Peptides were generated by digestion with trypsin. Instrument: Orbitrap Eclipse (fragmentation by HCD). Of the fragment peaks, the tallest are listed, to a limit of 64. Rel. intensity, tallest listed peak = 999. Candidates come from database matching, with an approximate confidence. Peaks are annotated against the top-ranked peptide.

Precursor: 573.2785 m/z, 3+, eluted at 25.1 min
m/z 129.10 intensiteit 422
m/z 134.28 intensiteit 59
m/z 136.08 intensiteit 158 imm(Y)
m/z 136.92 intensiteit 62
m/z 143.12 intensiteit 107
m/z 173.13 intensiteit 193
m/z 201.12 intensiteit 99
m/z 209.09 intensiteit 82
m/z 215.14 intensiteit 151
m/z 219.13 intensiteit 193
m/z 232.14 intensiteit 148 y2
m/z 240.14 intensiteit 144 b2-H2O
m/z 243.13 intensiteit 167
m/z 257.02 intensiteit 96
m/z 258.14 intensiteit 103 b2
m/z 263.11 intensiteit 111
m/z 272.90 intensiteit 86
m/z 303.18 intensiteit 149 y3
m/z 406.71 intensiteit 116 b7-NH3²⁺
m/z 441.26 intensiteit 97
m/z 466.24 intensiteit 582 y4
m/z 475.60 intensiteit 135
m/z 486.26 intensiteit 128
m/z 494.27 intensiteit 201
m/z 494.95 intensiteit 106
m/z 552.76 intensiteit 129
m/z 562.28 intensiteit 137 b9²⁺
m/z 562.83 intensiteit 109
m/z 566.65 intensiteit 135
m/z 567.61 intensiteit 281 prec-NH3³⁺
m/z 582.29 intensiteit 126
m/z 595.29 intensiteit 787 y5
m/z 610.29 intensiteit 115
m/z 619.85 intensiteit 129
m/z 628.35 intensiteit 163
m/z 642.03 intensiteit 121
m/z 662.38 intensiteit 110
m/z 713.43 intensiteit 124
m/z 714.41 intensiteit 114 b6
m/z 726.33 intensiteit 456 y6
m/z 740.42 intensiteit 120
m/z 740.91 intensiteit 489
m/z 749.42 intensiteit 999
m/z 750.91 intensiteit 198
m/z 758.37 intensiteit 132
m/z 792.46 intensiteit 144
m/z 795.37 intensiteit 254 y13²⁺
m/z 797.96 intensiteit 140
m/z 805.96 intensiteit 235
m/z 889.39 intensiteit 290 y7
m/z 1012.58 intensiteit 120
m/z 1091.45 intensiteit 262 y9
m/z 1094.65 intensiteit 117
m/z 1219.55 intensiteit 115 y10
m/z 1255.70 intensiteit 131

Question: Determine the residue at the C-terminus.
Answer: Residue: arginine (R).

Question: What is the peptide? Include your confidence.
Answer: KELQKSDYMEYAGR
Assignment confidence: 99%